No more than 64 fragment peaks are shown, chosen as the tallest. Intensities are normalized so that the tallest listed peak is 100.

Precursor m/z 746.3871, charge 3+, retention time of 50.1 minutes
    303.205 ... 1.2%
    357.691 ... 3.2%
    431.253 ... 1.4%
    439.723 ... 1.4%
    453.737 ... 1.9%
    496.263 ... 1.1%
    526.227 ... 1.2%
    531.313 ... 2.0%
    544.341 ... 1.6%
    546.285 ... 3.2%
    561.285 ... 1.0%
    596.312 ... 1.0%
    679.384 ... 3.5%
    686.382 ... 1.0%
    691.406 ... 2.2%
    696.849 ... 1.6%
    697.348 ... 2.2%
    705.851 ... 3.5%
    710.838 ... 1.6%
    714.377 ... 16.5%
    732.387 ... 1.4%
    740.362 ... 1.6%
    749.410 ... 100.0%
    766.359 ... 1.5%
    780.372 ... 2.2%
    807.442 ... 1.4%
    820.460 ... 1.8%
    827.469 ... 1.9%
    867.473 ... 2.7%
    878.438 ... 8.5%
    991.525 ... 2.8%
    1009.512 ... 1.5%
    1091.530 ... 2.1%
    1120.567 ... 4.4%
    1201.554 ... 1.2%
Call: KKGSSPEISGPLYTTSSTLHF (prob. 60%)
Precursor neutral mass: 2236.139 Da
Labelled peaks: b7+ at 714.377, y13++ at 705.851, b7++ at 357.691, b7-NH3+ at 697.348, b8+ at 827.469, y13-H2O++ at 696.849, a7+ at 686.382

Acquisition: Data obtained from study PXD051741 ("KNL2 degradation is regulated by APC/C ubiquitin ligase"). This sample is of Arabidopsis thaliana origin. Experimental condition: extract: IgG bead affinity purification, in-gel tryptic digest. The protease here was trypsin. Spectra were acquired on maXis.